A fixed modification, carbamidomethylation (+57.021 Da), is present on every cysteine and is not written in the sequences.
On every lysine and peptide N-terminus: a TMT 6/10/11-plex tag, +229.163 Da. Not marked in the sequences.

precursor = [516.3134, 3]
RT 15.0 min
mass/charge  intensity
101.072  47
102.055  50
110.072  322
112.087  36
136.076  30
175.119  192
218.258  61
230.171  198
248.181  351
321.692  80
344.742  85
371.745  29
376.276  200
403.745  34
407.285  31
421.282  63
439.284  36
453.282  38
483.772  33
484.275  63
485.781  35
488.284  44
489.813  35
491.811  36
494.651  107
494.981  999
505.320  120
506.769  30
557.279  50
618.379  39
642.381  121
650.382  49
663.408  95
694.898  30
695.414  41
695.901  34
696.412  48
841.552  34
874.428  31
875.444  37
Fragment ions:
376.276: y1
505.320: y2
642.381: y3
321.692: y3^2
491.811: y6^2
453.282: b6^2
488.284: y2-NH3
102.055: imm(E)
110.072: imm(H)
112.087: imm(R-NH3)
136.076: imm(Y)
230.171: tag ion
Putative peptide: YTAARLHEK
Confidence: 90%
PTMs: only the fixed ones
Monoisotopic mass: 1545.9033 Da
Bonds covered: 4 of 8
Precursor neutral mass: 1545.918 Da
Order not fixed by the main ion series: Y1-A3, A4-L6

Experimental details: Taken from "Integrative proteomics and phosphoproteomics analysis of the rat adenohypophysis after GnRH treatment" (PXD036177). The sample was taken from Rattus norvegicus. Conditions of this sample: material: adenohypophysis; multiplexed conditions: negative control and GnRH (gonadorelin) treated. Digest: trypsin. Spectra from Q Exactive HF, fragmentation method HCD.